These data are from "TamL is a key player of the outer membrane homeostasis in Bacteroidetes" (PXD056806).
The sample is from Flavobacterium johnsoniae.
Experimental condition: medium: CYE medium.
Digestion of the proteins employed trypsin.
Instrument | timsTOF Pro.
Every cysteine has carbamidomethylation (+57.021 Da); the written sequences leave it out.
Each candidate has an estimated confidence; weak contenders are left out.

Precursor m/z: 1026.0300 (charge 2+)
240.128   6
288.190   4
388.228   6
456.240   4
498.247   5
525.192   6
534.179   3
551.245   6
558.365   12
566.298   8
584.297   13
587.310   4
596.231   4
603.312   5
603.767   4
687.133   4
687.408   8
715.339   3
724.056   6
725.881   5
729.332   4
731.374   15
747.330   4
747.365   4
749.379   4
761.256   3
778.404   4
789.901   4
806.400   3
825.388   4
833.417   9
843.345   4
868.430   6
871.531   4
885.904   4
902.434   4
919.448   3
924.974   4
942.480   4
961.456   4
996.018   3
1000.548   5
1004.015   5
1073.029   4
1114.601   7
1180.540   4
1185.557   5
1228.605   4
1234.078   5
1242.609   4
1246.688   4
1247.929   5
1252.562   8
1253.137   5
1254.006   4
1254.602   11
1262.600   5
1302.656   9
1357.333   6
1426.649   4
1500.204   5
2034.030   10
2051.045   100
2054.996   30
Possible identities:
* TTIASQFGMNEALEQLGIK, almost certain, 99%
Molecular formula: C89H147N23O30S
Error: +2.4 ppm
Intensity explained: 46%
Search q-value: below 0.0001
Protein's organism: Flavobacterium johnsoniae
Observed mass: 2050.045 Da
Fragment annotation: a3 288.190, b5-18 456.240, y5 558.365, b6-18 584.297, y6 687.408, b7-18 731.374, b7 749.379, a8 778.404, b8 806.400, y16^2+ 868.430, y8 871.531, b9-18 919.448, y17^2+ 924.974, y9 1000.548, y10 1114.601, b11 1180.540, y11-17 1228.605, y12 1302.656, precursor 2051.045